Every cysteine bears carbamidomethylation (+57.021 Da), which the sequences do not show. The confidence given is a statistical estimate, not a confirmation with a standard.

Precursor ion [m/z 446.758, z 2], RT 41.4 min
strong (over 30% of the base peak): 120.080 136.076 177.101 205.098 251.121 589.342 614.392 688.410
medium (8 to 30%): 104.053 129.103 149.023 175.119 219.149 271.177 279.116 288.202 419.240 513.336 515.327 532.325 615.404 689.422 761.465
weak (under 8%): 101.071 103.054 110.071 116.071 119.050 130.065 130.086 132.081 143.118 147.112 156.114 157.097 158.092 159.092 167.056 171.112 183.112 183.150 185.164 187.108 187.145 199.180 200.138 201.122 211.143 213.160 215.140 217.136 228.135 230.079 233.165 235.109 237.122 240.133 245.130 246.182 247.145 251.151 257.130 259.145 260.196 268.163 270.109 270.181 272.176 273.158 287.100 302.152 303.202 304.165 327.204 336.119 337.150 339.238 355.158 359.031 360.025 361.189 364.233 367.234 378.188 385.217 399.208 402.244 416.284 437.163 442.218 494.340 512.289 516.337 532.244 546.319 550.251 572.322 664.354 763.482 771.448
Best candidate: GFVGLMIR (almost certain, 99%)
Modified residues: none
Explained intensity: 54%
Backbone bonds with an ion: 6 of 7
Organism: Arabidopsis thaliana
Order taken from the database: G1-F2
Matched peaks: imm. M = 104.053 | imm. F = 120.080 | internal VG-28 = 129.103 | internal GL-28 = 143.118 | internal VG = 157.097 | y1-17 = 158.092 | internal GL = 171.112 | y1 = 175.119 | a2 = 177.101 | b2 = 205.098 | internal LM-28 = 217.136 | internal FV-28 = 219.149 | internal LM = 245.130 | internal FV = 247.145 | internal VGL = 270.181 | y2-17 = 271.177 | y2 = 288.202 | internal GLM = 302.152 | b3 = 304.165 | b4 = 361.189 | y3 = 419.240 | y4 = 532.325 | y5-17 = 572.322 | y5 = 589.342 | y6 = 688.410

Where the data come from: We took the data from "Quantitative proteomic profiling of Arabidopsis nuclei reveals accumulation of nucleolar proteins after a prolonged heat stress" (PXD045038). Sample origin: Arabidopsis thaliana. Sample details: strain: Col-0; material: seedling nuclei; time: 15-day-old seedlings; medium: MS medium with 1% sucrose; extract: nuclear protein extract. Digest: trypsin. Instrument = Q Exactive Plus.